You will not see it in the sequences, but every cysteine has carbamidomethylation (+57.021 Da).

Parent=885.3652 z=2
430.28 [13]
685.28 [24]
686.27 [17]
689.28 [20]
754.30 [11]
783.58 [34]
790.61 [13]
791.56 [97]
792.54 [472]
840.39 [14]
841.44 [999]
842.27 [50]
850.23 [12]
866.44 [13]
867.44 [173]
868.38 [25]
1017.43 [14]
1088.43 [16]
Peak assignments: 689.28 y6, 783.58 y15-H2O 2+, 792.54 y15 2+
Candidate peptides:
1. ADPDGPEAQAEACSGER(+10.01), highly likely
Modifications: a heavy SILAC label on R17; Molecular formula: C62[13C]6H106N18[15N]4O31S; Theoretical neutral mass: 1768.7198 Da; Explained intensity: 26%; Protein: H/ACA ribonucleoprotein complex subunit 2 (NHP2, Q9NX24); Residues the ladder does not order: A1-D2, P3-E11, A12-R17

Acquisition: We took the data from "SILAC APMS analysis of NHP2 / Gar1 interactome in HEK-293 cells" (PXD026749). Source organism: Homo sapiens. Triple SILAC (K0R0 control, K4R6 GFP-NHP2, K8R10 GFP-GAR1) HEK293 Flp-In T-REx cells; GFP-Trap IP, pooled beads, SDS elution, SDS-PAGE, 10 gel slices, in-gel trypsin digestion; nanoLC-MS/MS on LTQ Orbitrap Elite with CID ion-trap MS/MS. Sample conditions: strain: HEK293 Flp-In T-REx; material: GFP-Trap immunoprecipitate from whole-cell extract; treatment: doxycycline induction of GFP-tagged bait; time: 3 h induction; extract: SDS-PAGE gel slices, in-gel trypsin digest; mixed silac conditions: parental control cells (light), GFP-NHP2 (medium), GFP-GAR1 (heavy). The enzyme used for digestion was trypsin. The data come from LTQ Orbitrap Elite. MS2 resolution: low (0.5 m/z tolerance).